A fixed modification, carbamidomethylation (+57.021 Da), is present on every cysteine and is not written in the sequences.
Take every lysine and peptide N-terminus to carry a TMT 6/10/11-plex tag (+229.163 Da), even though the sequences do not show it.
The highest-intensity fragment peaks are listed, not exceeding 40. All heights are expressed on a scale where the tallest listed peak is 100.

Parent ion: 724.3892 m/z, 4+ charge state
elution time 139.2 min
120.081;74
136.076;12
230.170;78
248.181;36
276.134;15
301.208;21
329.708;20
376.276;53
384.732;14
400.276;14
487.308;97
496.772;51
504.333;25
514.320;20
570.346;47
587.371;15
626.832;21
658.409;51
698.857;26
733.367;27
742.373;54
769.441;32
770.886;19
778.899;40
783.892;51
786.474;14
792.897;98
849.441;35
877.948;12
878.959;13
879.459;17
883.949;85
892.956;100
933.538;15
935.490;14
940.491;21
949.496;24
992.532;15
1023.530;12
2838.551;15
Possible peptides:
  AVTGYRDPYSGSTISLFQAM[+15.9949]QK - 90%
Modified residues: oxidation on M20
Molecular formula: C123[13C]8H206N30[15N]2O39S
Mass error: +7.8 ppm
Bonds covered: 12 of 21
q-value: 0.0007
Organism: Homo sapiens
Measured neutral mass: 2893.528 Da
Explained peaks:
* 120.081 = imm F
* 136.076 = imm Y
* 230.170 = intact tag
* 276.134 = internal-FQ
* 301.208 = b1
* 376.276 = y1
* 400.276 = b2
* 487.308 = y2-NH3
* 496.772 = b7++
* 504.333 = y2
* 587.371 = y3-CH4SO
* 626.832 = b9++
* 658.409 = y4-CH4SO
* 698.857 = b11++
* 733.367 = b12-H2O++
* 742.373 = b12++
* 783.892 = b13-H2O++
* 792.897 = b13++
* 849.441 = b14++
* 883.949 = b15-H2O++
* 892.956 = b15++
* 933.538 = y6-CH4SO
* 940.491 = b16-H2O++
* 949.496 = b16++
* 992.532 = b7

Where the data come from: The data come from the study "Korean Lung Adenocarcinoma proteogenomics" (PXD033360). The sample was sourced from Homo sapiens. Experimental condition: material: lung tissue; clinical group: never-smoker lung adenocarcinoma without EGFR or ALK alteration; extract: tryptic peptides, high-pH reversed-phase fraction, global proteome; fraction: 19. Cleaved with trypsin. Instrument: Q Exactive; fragmentation: HCD.